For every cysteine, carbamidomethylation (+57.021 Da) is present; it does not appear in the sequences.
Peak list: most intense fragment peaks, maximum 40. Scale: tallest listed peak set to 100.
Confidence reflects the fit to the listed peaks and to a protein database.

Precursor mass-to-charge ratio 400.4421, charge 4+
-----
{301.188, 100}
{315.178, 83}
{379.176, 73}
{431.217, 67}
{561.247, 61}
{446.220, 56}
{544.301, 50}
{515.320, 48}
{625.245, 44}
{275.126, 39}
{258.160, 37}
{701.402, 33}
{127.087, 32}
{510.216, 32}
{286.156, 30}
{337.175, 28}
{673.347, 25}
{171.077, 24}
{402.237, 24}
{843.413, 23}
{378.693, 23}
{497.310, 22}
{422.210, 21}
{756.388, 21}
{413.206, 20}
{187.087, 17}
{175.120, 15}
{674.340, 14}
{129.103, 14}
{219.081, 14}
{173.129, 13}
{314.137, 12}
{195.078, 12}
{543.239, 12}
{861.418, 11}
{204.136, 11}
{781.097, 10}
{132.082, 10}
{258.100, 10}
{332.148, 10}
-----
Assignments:
* 175.120 = y1+
* 275.126 = b2+
* 314.137 = b3-H2O+
* 315.178 = y3-CH4SO+
* 332.148 = b3+
* 337.175 = b6++
* 378.693 = b7-H2O++
* 379.176 = y3+
* 413.206 = b4-H2O+
* 422.210 = b8-H2O++
* 431.217 = b4+
* 446.220 = y4-CH4SO+
* 510.216 = y4+
* 544.301 = b5+
* 561.247 = y5-CH4SO+
* 625.245 = y5+
* 673.347 = b6+
* 756.388 = b7-H2O+
* 843.413 = b8-H2O+
* 861.418 = b8+
Proposed peptide: HHGVIETSLDMGM[Oxidation]R
P(correct): 95%
Precursor error: +3.2 ppm
Intensity explained: 60%
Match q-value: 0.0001
Precursor neutral mass: 1597.739 Da
Residues the ladder does not order: T7-S8, G12-M13
Likely co-fragmented peptide: VWLTPGK (2+), giving y2+ 204.136, b2+ 286.156, y3+ 301.188, y4+ 402.237, y5+ 515.320, y6+ 701.402

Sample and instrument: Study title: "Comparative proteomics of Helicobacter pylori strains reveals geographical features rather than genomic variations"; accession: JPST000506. Sample details: organism: Helicobacter pylori. The protease here was trypsin.